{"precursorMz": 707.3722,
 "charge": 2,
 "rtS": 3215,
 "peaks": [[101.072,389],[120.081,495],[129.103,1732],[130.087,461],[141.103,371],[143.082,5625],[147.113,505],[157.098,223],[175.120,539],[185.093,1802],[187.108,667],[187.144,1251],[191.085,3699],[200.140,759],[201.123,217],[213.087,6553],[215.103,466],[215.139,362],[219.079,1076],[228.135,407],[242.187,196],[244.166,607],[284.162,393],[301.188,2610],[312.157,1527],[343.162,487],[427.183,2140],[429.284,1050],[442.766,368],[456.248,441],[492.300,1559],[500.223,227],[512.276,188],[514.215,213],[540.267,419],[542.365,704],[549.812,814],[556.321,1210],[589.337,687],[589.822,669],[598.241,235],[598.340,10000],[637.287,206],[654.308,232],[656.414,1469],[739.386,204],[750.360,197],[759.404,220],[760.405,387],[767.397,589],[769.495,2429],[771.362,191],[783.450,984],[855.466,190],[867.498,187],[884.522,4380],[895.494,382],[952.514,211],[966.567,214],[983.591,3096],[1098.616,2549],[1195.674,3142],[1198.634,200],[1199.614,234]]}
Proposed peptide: SMPDVDLNLKGPK
Assignment confidence: near certain, 99%
Elemental formula: C61H104N16O20S | Calculated mass: 1412.7334 Da | Precursor mass error: -2.5 ppm | Share of listed intensity explained: 79% | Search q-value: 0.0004 | Source protein: Neuroblast differentiation-associated protein AHNAK (AHNAK, Q09666) | Species: Homo sapiens | Neutral mass: 1412.730 Da | Specificity: one end was not made by the enzyme | Residues the ladder does not order: S1-M2
Annotation:
  598.340 y11 2+
  213.087 int PD
  884.522 y8
  191.085 a2
  1195.674 y11
  983.591 y9
  301.188 y3
  1098.616 y10
  769.495 y7
  427.183 int PDVD
  185.093 int PD-CO
  129.103 y1-H2O
  492.300 y9 2+
  312.157 int PDV
  656.414 y6
  219.079 b2
  429.284 y4
  549.812 y10 2+
  200.140 int LN-CO
  542.365 y5
  589.337 y11-H2O 2+
  589.822 y11-NH3 2+
  187.108 int DV-CO
  244.166 y2
  147.113 y1
  343.162 int DLN
  215.103 int DV
  130.087 y1-NH3
  456.248 int DLNL
  540.267 int PDVDL
  228.135 int LN
  284.162 y3-NH3
  442.766 y8 2+
  654.308 int PDVDLN
  966.567 y9-NH3
  242.187 int LK
  867.498 y8-NH3

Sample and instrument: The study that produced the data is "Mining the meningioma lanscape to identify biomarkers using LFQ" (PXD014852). Material from Homo sapiens was analysed. Experimental condition: material: brain tumor tissue; clinical group: meningioma. Enzyme: trypsin. The spectra come from Q Exactive, and fragmentation was by HCD.